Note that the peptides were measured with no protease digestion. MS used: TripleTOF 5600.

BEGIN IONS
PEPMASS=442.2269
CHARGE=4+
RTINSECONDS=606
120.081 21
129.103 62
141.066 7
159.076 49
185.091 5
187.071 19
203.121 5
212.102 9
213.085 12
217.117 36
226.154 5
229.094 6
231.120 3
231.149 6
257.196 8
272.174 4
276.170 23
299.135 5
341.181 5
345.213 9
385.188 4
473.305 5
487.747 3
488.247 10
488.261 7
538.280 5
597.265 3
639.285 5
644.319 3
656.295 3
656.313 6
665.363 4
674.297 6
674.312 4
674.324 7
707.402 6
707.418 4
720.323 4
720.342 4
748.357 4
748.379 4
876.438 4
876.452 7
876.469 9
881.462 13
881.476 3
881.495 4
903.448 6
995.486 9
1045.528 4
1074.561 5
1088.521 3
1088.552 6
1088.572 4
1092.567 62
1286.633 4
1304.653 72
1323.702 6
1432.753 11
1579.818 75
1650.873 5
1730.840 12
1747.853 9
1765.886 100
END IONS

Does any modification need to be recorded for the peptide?
No, there is none to report.

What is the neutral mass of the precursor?
From (m/z − 1.00728) × 4 we get 1764.878 Da.

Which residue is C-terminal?
Residue: threonine (T).

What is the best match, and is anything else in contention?
DAFKPDPNSSSFKKPT
Match confidence: 0.99

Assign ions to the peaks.
y14 = 1579.818, y12 = 1304.653, y10 = 1092.567, a2 = 159.076, y2 = 217.117, int(FK) = 276.170, Imm-F = 120.081, b2 = 187.071, int(PD) = 213.085, y13 = 1432.753, int(FKPD) = 488.247, y3 = 345.213, int(PN) = 212.102, int(KK) = 257.196, y6 = 707.402, y15 = 1650.873, y4 = 473.305, int(KPD) = 341.181, int(PNS) = 299.135, int(PD-CO) = 185.091, y10-NH3++ = 538.280, y10-H2O = 1074.561, int(KP) = 226.154, b6 = 674.312, y12-H2O = 1286.633, y12-NH3++ = 644.319, b6-H2O = 656.295, y8 = 881.476

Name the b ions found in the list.
b2 and b6.

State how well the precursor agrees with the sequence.
The calculated m/z comes out at 442.2243, for an error of +5.8 ppm.

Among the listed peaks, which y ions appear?
y2, y3, y4, y6, y8, y10, y12, y13, y14 and y15.